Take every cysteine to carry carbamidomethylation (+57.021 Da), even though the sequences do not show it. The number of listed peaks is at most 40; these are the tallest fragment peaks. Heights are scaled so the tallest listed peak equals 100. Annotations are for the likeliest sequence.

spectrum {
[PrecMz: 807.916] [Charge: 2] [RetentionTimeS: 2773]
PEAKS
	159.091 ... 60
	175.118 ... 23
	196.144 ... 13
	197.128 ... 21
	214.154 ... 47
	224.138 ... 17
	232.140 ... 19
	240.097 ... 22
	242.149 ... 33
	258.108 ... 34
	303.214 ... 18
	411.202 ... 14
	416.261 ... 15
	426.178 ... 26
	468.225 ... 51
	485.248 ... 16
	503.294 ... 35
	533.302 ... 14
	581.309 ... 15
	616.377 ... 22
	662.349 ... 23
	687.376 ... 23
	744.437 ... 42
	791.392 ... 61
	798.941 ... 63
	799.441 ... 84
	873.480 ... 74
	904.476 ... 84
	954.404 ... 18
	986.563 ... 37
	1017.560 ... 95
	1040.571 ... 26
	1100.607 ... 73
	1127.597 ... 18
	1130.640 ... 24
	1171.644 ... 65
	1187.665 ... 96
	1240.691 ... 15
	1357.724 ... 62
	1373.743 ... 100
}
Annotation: -
First choice: unknown
Observed mass: 1613.817 Da

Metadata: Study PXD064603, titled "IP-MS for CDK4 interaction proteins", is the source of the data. The sample was prepared from Homo sapiens. Sample conditions: strain: HEK-293T; material: cells; genotype: Flag empty vector; treatment: anti-Flag immunoprecipitation; time: 48 h after transfection; extract: Flag M2-agarose pull-down, SDS-PAGE. The proteins had been digested by trypsin. Instrument = Orbitrap Fusion Lumos; fragmentation = HCD.